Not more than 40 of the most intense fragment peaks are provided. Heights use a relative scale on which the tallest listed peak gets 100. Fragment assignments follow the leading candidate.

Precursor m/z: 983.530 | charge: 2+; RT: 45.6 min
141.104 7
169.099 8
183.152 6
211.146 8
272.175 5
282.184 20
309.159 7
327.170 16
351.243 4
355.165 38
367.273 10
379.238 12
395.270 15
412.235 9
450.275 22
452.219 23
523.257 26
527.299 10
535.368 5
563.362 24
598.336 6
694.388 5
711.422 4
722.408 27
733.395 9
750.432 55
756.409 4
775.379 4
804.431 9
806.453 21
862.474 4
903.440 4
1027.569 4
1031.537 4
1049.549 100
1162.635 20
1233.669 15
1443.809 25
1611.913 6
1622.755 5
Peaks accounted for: 1049.55 [y9]; 750.43 [y6]; 355.17 [b4]; 722.41 [y13++]; 523.26 [b6]; 1443.81 [y13]; 563.36 [internal-PAPLAL]; 452.22 [b5]; 450.28 [internal-PAPLA]; 806.45 [y15++]; 1162.64 [y10]; 282.18 [internal-APL]; 327.17 [a4]; 395.27 [internal-PLAL]; 1233.67 [y11]; 379.24 [internal-PAPL]; 412.24 [y3]; 733.40 [b8]; 804.43 [b9]; 169.10 [internal-PA]; 211.15 [internal-PL]; 141.10 [internal-PA-CO]; 1611.91 [y15]; 183.15 [internal-PL-CO]; 1031.54 [y9-H2O]
Interpretation: (-17.03)-QGSVPAPLALPSDPQLHQK
Certainty: highly likely, 90%
Lower-ranked matches: none
PTMs: cyclisation to pyroglutamate on the N-terminus
Matched intensity: 87%
Backbone bonds with an ion: 8 of 18
From protein: Autoimmune regulator (AIRE, O43918)
Neutral mass: 1965.045 Da

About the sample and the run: The sample material stems from Homo sapiens. Spectra were acquired by HCD fragmentation.